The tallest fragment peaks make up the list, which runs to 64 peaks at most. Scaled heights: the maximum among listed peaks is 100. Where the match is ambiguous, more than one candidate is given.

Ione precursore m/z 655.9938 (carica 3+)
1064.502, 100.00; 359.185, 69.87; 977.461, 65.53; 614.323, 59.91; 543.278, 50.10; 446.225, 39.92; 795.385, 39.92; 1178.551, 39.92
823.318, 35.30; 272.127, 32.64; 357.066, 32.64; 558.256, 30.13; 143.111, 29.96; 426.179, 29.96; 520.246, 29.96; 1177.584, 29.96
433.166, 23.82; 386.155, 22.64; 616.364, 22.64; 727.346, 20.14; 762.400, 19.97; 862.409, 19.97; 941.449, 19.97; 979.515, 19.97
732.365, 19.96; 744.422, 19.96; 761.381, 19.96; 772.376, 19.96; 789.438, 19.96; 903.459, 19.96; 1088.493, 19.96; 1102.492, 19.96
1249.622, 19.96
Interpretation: GLSDFLGVISDTFAPSPDK
Confidence: fairly high
Mods: none
Error: -6.9 ppm
Backbone bonds with an ion: 8 of 18
Observed mass: 1964.960 Da
Order not fixed by the main ion series: G1-F5, L6-V8, D11-T12, S16-K19
Peaks accounted for:
1064.502, 100.00 [y10]; 359.185, 69.87 [none]; 977.461, 65.53 [y9]; 614.323, 59.91 [y6]; 543.278, 50.10 [y5]; 446.225, 39.92 [y4]; 795.385, 39.92 [none]; 1178.551, 39.92 [none]
823.318, 35.30 [none]; 272.127, 32.64 [none]; 357.066, 32.64 [none]; 558.256, 30.13 [none]; 143.111, 29.96 [none]; 426.179, 29.96 [none]; 520.246, 29.96 [b5]; 1177.584, 29.96 [y11]
433.166, 23.82 [none]; 386.155, 22.64 [none]; 616.364, 22.64 [none]; 727.346, 20.14 [none]; 762.400, 19.97 [none]; 862.409, 19.97 [none]; 941.449, 19.97 [none]; 979.515, 19.97 [none]
732.365, 19.96 [none]; 744.422, 19.96 [none]; 761.381, 19.96 [y7]; 772.376, 19.96 [none]; 789.438, 19.96 [none]; 903.459, 19.96 [none]; 1088.493, 19.96 [none]; 1102.492, 19.96 [none]
1249.622, 19.96 [none]

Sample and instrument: The origin of the sample is Homo sapiens. The sample: strain: induced pluripotent stem cell line 606A1, passage 46; material: cell lysate. Proteolysis: trypsin. For these measurements the instrument was TripleTOF 5600.